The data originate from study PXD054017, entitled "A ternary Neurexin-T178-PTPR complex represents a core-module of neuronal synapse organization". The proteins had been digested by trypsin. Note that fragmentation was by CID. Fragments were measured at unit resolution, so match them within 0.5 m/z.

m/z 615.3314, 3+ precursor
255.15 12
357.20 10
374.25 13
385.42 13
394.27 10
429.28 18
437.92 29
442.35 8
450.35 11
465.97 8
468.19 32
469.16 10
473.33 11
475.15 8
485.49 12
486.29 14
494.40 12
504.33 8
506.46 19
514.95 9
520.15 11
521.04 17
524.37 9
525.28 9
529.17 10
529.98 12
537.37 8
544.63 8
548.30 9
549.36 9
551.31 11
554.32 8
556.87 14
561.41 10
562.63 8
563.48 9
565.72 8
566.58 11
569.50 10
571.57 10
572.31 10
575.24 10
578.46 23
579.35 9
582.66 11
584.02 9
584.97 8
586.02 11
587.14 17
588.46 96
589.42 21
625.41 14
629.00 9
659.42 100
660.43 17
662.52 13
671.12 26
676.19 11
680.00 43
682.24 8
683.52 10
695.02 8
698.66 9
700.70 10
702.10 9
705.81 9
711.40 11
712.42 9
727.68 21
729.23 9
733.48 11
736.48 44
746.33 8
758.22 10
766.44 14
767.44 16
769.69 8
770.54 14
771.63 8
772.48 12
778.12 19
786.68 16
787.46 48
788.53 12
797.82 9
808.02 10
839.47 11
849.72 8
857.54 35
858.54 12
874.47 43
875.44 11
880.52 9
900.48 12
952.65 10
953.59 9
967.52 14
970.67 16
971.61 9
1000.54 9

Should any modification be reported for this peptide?
No.

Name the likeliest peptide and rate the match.
GTLTLQGDALSQADVNLK [secure]

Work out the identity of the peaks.
374.25,y3
429.28,b9^2
468.19,b5-H2O
469.16,b5-H2O isotope
473.33,y4
486.29,b5
494.40,y9^2
588.46,y5
589.42,y5 isotope
629.00,b13^2
659.42,y6
660.43,y6 isotope
680.00,y13^2
736.48,y14^2
787.46,y7
788.53,y7 isotope
849.72,b17^2
857.54,b9
858.54,b9 isotope
874.47,y8
875.44,y8 isotope

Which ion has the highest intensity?
m/z 659.42, ion y6, the last 6 residues (ADVNLK), charge 1+.

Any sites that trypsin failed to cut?
No site was missed.